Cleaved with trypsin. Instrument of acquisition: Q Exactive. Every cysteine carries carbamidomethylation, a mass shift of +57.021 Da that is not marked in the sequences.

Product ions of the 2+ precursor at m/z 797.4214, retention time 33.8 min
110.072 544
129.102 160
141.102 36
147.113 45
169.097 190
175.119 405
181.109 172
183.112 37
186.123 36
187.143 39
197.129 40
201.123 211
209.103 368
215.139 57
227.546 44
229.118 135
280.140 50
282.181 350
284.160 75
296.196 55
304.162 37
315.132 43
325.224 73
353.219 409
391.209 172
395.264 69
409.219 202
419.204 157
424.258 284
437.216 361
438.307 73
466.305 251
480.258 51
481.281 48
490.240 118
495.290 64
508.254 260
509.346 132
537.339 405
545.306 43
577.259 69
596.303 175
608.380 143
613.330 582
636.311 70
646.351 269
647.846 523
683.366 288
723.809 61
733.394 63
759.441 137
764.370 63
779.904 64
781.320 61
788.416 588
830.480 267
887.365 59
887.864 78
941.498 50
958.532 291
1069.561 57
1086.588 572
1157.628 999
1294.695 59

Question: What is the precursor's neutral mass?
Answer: The m/z less the proton mass (1.00728), all multiplied by 2, is 1592.828 Da.

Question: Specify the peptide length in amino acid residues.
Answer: It has 14 residues.

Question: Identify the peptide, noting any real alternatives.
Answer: EVAHAQQALTQIER
ID confidence: 99%
Other candidates: none close

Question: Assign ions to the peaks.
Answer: y1 (175.119); y2 (304.162); y4 (545.306); y5 (646.351); y6 (759.441); y7 (830.480); y8 (958.532); y9 (1086.588); y10 (1157.628); y11 (1294.695); y11^2 (647.846); y12^2 (683.366); b2 (229.118); b4 (437.216); b5 (508.254); b6 (636.311); b7 (764.370); y8-NH3 (941.498); y9-NH3 (1069.561); b4-H2O (419.204); b5-H2O (490.240); a2 (201.123); a4 (409.219); a5 (480.258); precursor-H2O^2 (788.416); internal-AH-CO (181.109); internal-LT-CO (187.143); internal-LT-H2O (197.129); internal-AH (209.103); internal-LT (215.139); internal-AHA (280.140); immonium H (110.072)